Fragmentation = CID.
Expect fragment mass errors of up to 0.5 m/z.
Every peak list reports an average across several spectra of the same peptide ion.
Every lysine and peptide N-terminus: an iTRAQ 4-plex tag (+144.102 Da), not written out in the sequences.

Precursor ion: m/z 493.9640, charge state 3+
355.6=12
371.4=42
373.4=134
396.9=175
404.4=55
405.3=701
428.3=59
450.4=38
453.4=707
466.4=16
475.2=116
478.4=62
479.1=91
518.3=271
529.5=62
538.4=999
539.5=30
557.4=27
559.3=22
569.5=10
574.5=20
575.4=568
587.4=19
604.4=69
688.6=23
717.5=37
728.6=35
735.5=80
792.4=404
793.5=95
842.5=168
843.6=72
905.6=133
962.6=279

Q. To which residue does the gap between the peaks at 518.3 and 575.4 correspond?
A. The gap amounts to 57.1; the matching residue is glycine (G) at residue mass 57.0.

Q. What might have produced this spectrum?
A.
#1 YNLSLGLGLNK (prob. 0.99)

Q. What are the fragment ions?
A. 405.3 [y2], 518.3 [y3], 575.4 [y4], 688.6 [y5], 373.4 [y6 2+], 735.5 [b5], 792.4 [b6], 396.9 [b6 2+], 905.6 [b7], 453.4 [b7 2+], 962.6 [b8], 538.4 [b9 2+], 557.4 [y4-H2O], 728.6 [y6-NH3], 604.4 [b4-H2O], 717.5 [b5-H2O], 529.5 [b9-H2O 2+], 793.5 [b6 13C]

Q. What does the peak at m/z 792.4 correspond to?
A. The peak at m/z 792.4 comes from b6, that is, the first 6 residues (YNLSLG), charge 1+.

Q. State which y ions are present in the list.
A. y2, y3, y4, y5 and y6.

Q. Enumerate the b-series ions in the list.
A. b5, b6, b7, b8 and b9.

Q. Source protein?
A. Serine--glyoxylate aminotransferase (AGT1, Q56YA5), residues 330 to 340.